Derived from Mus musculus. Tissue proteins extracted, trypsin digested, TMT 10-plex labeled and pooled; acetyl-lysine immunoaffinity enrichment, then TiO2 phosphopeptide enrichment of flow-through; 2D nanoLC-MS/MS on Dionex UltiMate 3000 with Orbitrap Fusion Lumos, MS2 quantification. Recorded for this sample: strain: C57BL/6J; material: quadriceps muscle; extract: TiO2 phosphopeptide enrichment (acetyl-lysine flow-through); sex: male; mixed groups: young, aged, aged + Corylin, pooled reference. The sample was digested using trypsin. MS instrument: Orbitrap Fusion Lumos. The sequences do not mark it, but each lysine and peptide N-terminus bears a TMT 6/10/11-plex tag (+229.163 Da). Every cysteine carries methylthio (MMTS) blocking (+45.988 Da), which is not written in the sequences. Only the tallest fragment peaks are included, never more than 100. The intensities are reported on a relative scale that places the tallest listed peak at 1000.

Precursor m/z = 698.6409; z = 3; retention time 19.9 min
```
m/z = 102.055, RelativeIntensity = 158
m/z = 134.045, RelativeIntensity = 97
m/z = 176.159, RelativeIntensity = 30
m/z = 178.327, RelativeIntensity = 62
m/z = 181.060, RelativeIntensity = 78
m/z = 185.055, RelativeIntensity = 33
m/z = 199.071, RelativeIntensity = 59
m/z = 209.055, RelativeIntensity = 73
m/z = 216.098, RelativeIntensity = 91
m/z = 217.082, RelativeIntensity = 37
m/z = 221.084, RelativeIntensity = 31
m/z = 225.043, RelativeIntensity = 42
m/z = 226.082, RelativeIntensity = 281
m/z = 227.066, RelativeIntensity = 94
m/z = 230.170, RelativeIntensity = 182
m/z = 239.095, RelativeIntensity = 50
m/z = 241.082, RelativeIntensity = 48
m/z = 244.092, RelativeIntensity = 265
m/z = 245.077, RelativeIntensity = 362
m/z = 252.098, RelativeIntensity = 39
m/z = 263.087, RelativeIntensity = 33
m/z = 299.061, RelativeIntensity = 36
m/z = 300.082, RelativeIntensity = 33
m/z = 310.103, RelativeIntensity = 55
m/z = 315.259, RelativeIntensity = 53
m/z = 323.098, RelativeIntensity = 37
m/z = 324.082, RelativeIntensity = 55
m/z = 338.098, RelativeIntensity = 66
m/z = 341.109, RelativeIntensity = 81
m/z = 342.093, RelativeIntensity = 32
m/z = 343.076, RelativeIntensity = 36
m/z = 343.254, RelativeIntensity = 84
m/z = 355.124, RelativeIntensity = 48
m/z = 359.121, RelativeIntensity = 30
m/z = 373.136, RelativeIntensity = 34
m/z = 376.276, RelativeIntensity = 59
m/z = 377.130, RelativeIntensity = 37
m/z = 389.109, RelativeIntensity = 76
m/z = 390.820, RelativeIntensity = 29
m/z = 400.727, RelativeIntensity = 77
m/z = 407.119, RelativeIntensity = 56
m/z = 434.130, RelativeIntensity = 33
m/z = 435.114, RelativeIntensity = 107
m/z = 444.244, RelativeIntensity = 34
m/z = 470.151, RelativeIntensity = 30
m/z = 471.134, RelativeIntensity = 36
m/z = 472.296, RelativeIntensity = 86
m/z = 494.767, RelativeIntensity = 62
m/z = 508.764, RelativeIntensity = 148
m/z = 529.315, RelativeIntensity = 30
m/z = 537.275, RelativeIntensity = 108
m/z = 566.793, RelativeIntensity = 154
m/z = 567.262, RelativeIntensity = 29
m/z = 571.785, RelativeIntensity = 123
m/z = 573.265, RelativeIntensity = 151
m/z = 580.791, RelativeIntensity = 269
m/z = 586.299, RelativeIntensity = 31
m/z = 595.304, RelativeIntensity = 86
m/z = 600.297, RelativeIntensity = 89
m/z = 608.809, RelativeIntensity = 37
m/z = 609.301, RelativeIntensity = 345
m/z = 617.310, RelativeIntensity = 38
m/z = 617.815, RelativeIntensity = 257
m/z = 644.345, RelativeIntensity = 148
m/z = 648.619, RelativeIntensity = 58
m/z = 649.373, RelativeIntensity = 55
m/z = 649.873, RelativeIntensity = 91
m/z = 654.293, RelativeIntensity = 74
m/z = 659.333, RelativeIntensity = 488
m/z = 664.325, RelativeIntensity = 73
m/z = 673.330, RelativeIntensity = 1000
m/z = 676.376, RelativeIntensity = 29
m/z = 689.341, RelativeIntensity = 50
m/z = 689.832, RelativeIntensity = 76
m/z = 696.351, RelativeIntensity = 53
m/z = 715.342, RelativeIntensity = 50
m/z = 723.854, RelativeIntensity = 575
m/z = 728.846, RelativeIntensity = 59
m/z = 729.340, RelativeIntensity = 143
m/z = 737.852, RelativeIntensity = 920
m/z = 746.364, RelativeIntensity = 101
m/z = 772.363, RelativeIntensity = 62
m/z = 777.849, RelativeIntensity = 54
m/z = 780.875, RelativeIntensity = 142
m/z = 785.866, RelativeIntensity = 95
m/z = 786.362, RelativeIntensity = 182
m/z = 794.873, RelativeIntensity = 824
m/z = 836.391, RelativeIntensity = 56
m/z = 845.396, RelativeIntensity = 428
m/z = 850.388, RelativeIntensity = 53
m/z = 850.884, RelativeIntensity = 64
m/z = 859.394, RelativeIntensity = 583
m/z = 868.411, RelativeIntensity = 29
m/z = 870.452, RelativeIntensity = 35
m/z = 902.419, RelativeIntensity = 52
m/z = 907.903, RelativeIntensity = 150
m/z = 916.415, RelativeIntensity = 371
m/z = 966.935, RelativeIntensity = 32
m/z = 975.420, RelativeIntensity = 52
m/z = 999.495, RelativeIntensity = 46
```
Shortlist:
* LEGDRSEGSGQENENED (0.99)
Elemental formula: C78[13C]4H129N24[15N]O39
Precursor mass error: +1.2 ppm
Matched intensity: 62%
From protein: DDB1- and CUL4-associated factor 6 (Dcaf6, Q9DC22)
Residues: 858-874
Organism: Mus musculus
Residues the ladder does not order: none
What each peak is: {"102.06": "E immonium", "134.05": "y(1)", "199.07": "SE-H2O internal", "216.10": "EN-CO internal", "217.08": "SE internal", "226.08": "EN-H2O internal", "230.17": "tag ion", "244.09": "EN internal", "245.08": "y(2)-H2O", "263.09": "y(2)", "315.26": "a(1)", "343.25": "b(1)", "355.12": "ENE-H2O internal", "359.12": "y(3)-H2O", "373.14": "ENE internal", "377.13": "y(3)", "400.73": "b(5)++", "444.24": "b(6)++", "472.30": "b(2)", "508.76": "b(7)++", "529.32": "b(3)", "537.28": "b(8)++", "571.79": "b(9)-H2O++", "580.79": "b(9)++", "600.30": "b(10)-H2O++", "609.30": "b(10)++", "644.35": "b(4)", "664.33": "b(11)-H2O++", "673.33": "b(11)++", "728.85": "b(12)-H2O++", "729.34": "b(12)-NH3++", "737.85": "b(12)++", "785.87": "b(13)-H2O++", "786.36": "b(13)-NH3++", "794.87": "b(13)++", "850.39": "b(14)-H2O++", "850.88": "b(14)-NH3++", "859.39": "b(14)++", "870.45": "b(6)-NH3", "907.90": "b(15)-NH3++", "916.42": "b(15)++", "999.50": "b(7)-NH3"}